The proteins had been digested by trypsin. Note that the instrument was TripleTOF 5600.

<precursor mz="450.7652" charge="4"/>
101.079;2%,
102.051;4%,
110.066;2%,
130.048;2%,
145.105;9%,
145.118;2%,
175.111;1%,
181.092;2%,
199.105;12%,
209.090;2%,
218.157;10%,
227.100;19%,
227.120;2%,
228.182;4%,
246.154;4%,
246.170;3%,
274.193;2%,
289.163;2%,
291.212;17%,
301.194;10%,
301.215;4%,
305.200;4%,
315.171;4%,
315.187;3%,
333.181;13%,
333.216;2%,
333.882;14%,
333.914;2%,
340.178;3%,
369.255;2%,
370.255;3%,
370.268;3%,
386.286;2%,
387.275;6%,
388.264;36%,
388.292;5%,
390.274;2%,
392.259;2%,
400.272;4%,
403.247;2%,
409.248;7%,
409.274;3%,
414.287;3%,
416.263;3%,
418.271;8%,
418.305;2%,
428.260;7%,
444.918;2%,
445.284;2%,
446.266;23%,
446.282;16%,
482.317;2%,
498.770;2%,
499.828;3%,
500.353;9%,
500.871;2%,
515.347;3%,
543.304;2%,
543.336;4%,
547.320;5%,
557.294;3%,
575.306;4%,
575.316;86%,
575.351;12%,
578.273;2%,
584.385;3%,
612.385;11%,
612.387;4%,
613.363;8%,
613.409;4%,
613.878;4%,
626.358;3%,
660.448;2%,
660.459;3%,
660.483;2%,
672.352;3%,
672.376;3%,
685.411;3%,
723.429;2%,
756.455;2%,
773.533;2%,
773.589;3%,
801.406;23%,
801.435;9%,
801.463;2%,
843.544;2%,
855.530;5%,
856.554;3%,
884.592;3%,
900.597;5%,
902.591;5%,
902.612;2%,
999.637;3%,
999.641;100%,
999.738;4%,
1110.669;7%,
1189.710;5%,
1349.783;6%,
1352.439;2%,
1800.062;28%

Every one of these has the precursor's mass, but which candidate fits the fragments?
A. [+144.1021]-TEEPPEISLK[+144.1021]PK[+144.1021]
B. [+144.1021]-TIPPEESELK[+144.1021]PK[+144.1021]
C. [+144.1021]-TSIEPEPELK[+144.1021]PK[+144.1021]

[+144.1021]-TSIEPEPELK[+144.1021]PK[+144.1021], option C.

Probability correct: 99%
Ions assigned:
  291.212 y1
  388.264 y2
  660.459 y3
  773.533 y4
  387.275 y4^2+
  902.591 y5
  999.641 y6
  333.882 y6^3+
  613.363 y8^2+
  409.248 y8^3+
  246.154 b1
  333.181 b2
  446.266 b3
  575.316 b4
  672.376 b5
  801.406 b6
  274.193 y1-NH3
  370.255 y2-H2O
  884.592 y5-H2O
  1110.669 y7-H2O
  315.171 b2-H2O
  428.260 b3-H2O
  557.294 b4-H2O
  218.157 a1
  305.200 a2
  418.271 a3
  547.320 a4
  199.105 EP-CO internal
  209.090 EP-H2O internal
  227.100 EP internal
  386.286 LK[+144.1021] internal